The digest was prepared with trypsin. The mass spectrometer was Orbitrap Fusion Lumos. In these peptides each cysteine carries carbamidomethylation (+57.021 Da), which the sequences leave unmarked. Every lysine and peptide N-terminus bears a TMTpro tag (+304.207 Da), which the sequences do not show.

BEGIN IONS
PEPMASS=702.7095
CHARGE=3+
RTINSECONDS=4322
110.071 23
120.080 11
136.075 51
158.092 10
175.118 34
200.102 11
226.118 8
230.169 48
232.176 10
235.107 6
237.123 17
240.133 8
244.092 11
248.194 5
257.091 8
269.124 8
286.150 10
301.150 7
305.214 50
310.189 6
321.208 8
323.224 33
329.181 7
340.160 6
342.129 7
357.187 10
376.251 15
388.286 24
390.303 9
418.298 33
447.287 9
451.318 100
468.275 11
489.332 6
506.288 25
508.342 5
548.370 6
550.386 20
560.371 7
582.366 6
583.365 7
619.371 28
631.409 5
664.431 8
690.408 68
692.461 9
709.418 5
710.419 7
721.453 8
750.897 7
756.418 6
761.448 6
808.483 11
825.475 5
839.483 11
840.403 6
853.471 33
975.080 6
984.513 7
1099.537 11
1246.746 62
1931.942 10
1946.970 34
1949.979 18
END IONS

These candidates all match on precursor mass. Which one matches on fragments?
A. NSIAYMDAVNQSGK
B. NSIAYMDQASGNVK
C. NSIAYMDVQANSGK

B, which is NSIAYMDQASGNVK. Tally of matched b and y ions: 8 for A, 11 for B and 9 for C.

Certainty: 0.99
Fragment assignments:
y1	451.318
y2	550.386
y3	664.431
y4	721.453
y5	808.483
b2	506.288
b3	619.371
b4	690.408
b5	853.471
b6	984.513
b7	1099.537
a5	825.475
imm(Y)	136.075
whole tag	305.214